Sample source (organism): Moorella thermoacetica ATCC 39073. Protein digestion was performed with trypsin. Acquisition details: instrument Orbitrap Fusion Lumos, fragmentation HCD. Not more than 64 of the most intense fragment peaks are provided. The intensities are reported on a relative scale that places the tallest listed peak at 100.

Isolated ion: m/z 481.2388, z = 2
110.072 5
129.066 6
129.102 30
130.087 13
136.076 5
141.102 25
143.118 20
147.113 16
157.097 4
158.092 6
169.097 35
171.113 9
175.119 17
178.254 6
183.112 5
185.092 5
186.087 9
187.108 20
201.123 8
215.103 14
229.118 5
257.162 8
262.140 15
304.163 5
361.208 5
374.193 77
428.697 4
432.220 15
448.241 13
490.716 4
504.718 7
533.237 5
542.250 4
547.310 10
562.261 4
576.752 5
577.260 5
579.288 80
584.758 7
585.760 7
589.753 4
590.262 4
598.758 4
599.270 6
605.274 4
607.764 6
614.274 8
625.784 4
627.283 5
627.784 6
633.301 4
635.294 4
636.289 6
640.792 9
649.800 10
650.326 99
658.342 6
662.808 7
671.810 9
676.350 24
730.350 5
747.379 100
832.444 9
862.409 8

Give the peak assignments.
{"int(PA-CO)": 141.102, "y(1)-NH3": 158.092, "int(PA)": 169.097, "y(1)": 175.119, "a(2)": 187.108, "b(2)": 215.103, "y(2)": 304.163, "y(6)^2": 374.193, "y(3)": 432.220, "y(4)-NH3": 562.261, "y(4)": 579.288, "y(5)-NH3": 633.301, "y(5)": 650.326, "y(6)-NH3": 730.350, "y(6)": 747.379, "y(7)": 862.409}

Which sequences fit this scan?
VDPAFQER, 0.99
Another precursor seems to contribute: GAGVEVSVDK [z=2] - b(2) 129.066, y(1) 147.113, b(3) 186.087, y(2) 262.140, y(3) 361.208, y(4) 448.241, y(5) 547.310, y(6) 676.350, y(8) 832.444